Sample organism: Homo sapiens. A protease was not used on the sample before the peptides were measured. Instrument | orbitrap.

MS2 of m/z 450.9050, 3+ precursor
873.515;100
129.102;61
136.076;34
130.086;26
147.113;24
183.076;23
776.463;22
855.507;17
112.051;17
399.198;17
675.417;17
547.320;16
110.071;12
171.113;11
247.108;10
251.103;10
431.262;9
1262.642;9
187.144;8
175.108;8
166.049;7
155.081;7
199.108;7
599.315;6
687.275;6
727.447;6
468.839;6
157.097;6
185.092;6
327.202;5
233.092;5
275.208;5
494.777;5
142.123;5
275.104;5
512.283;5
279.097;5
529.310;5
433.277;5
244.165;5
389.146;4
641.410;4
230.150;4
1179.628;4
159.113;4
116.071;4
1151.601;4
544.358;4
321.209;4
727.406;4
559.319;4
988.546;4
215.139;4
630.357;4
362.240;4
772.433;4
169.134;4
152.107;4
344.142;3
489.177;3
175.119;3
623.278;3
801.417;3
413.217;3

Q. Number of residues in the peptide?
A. 12 residues long.

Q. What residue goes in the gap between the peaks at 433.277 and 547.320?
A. A gap of 114.043 fits asparagine (N), residue mass 114.043.

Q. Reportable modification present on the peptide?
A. No.

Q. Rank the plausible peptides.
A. AQYDPTKNASKK
Conf.: confident, 99%
Alternative assignments: n/a

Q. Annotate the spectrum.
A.
mz,ion
147.113,y1
275.208,y2
362.240,y3
433.277,y4
547.320,y5
675.417,y6
776.463,y7
873.515,y8
988.546,y9
494.777,y9++
1151.601,y10
129.102,y1-H2O
130.086,y1-NH3
529.310,y5-H2O
855.507,y8-H2O
1262.642,y11-NH3
183.076,b2-NH3
171.113,internal PT-CO
199.108,internal PT
230.150,internal TK
251.103,internal YD-CO
279.097,internal YD
327.202,internal PTK
512.283,internal PTKNA
599.315,internal PTKNAS
136.076,Y immonium

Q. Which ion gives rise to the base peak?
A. It is y8 at m/z 873.515: the last 8 residues (PTKNASKK), charge 1+.

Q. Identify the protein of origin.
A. Tyrosine-protein kinase ITK/TSK (ITK, Q08881), residues 144 to 155.

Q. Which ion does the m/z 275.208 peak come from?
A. The ion at m/z 275.208 is y2, corresponding to the last 2 residues (KK), charge 1+.

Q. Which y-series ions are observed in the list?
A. y1, y2, y3, y4, y5, y6, y7, y8, y9 and y10.